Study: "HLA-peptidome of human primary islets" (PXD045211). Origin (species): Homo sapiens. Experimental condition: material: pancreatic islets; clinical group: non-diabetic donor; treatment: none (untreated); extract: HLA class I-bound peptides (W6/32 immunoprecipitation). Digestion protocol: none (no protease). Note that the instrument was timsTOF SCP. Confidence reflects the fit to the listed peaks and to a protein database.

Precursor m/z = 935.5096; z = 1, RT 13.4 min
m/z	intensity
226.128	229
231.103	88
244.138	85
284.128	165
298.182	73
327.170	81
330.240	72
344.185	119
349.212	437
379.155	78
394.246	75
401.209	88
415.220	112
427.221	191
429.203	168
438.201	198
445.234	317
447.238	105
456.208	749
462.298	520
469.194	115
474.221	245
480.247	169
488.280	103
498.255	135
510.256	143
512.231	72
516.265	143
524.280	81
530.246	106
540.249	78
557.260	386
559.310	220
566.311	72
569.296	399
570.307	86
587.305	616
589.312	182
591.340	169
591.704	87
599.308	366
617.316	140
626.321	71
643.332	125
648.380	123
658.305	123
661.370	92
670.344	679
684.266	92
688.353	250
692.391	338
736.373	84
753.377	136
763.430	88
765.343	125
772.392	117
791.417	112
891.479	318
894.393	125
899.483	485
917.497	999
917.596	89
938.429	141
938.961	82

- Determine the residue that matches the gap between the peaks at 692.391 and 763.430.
  The gap comes to 71.039. The residue that fits is alanine (A), residue mass 71.037.

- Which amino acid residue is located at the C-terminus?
  Lysine, K.

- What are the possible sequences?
  ATATELTTK (very high)

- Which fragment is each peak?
  349.212: y3, 462.298: y4, 591.340: y5, 692.391: y6, 763.430: y7, 474.221: b5, 587.305: b6, 688.353: b7, 327.170: b4-18, 456.208: b5-18, 569.296: b6-18, 670.344: b7-18, 559.310: a6, 917.497: p-18, 231.103: int. TE, 344.185: int. TEL, 415.220: int. ATEL, 445.234: int. TELT, 570.307: b6-18 13C

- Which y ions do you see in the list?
  y3, y4, y5, y6 and y7.

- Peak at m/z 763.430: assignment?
  Ion y7 is the peak at m/z 763.430: the last 7 residues (ATELTTK), charge 1+.